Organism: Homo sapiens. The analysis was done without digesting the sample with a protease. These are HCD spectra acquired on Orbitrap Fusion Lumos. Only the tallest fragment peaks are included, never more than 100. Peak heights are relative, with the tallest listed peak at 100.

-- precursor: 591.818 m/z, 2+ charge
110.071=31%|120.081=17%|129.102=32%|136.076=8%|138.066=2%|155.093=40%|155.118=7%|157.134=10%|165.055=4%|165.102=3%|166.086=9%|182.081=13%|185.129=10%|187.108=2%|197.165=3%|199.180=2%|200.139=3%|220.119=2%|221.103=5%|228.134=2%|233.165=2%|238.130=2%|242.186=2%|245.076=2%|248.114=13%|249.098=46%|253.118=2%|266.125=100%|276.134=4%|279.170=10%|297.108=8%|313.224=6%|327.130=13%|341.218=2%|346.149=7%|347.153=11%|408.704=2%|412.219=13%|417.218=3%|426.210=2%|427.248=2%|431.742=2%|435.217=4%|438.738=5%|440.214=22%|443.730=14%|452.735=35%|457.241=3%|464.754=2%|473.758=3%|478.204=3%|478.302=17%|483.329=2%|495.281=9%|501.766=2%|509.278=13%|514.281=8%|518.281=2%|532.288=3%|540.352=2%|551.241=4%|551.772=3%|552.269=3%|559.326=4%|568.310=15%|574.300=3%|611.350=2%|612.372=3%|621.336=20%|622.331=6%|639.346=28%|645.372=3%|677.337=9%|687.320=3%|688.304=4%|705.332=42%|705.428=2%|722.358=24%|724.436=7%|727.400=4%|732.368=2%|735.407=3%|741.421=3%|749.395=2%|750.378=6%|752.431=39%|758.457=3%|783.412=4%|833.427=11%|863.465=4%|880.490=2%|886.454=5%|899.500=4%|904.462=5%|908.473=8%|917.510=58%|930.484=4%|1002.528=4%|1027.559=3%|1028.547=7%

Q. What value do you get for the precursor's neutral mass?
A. Neutral mass = 2 × (m/z − 1.00728) = 1181.621 Da.

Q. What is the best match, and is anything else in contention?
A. HQPDNIKALF (firm)

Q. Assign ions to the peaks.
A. 110.071 Imm-H, 120.081 Imm-F, 157.134 int. AL-CO, 166.086 y1, 185.129 int. AL, 200.139 int. KA, 228.134 int. NI, 238.130 a2, 242.186 int. IK, 248.114 b2-H2O, 249.098 b2-NH3, 266.125 b2, 279.170 y2, 313.224 int. IKA, 327.130 int. PDN, 346.149 b3-NH3, 408.704 b7-NH3²⁺, 417.218 b7²⁺, 440.214 int. PDNI, 443.730 b8-H2O²⁺, 452.735 b8²⁺, 478.204 b4, 478.302 y4, 509.278 b9²⁺, 514.281 y9-H2O²⁺, 568.310 int. PDNIK, 639.346 int. PDNIKA, 677.337 a6, 687.320 b6-H2O, 688.304 b6-NH3, 705.332 b6, 705.428 y6, 833.427 b7, 886.454 b8-H2O, 899.500 y8-H2O, 904.462 b8, 917.510 y8, 1027.559 y9-H2O, 1028.547 y9-NH3

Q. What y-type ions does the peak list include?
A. y1, y2, y4, y6 and y8.